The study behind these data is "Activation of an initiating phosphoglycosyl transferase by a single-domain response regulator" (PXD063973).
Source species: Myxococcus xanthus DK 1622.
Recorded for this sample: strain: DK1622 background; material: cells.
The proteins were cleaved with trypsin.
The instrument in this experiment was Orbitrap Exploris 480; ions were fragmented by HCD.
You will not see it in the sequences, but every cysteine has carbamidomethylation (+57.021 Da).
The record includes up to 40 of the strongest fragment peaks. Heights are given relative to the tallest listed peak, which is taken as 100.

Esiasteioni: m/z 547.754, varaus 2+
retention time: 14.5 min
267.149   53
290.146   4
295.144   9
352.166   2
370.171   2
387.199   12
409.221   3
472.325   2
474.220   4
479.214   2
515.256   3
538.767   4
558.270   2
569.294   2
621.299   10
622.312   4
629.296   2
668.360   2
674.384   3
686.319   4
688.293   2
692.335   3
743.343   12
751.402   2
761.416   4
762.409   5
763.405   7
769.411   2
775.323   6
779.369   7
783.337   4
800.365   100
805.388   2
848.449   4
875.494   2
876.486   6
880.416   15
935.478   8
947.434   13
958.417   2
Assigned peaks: 267.149 is a2, 290.146 is y2, 295.144 is b2, 352.166 is b3, 370.171 is y3-NH3, 387.199 is y3, 474.220 is y9(2+), 515.256 is y4, 629.296 is y5, 686.319 is y6, 743.343 is y7, 783.337 is y8-NH3, 800.365 is y8, 947.434 is y9
Top candidate: FFGGGNQPDR
Reliability: 99%
Modifications: none | Elemental formula: C48H67N15O15 | Monoisotopic mass: 1093.4941 Da | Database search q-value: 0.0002 | Protein match: DUF676 domain-containing protein (MXAN_2037, Q1DAQ6) | Position in protein: 79-88 | Protein's organism: Myxococcus xanthus | Neutral mass: 1093.493 Da